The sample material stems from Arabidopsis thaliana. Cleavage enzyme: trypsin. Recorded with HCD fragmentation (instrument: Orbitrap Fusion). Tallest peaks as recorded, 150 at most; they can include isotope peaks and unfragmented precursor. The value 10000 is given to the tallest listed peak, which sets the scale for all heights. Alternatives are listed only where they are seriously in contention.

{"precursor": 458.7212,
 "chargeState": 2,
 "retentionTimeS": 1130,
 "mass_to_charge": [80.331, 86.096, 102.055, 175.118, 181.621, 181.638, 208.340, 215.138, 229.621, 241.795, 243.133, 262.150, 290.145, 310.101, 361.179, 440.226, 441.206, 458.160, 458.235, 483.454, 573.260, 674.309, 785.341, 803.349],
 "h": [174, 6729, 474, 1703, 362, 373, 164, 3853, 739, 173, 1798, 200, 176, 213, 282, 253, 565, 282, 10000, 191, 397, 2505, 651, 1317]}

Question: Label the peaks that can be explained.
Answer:
mz,ion
86.10,immonium L/I
102.06,immonium E
175.12,y1
215.14,a2
229.62,y4++
243.13,b2
290.15,y2
361.18,y3
440.23,y4-H2O
441.21,y4-NH3
573.26,y5
674.31,y6
785.34,y7-H2O
803.35,y7

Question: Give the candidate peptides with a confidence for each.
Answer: IETDPADR (99%)

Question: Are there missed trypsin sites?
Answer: None were missed.

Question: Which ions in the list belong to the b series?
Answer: b2.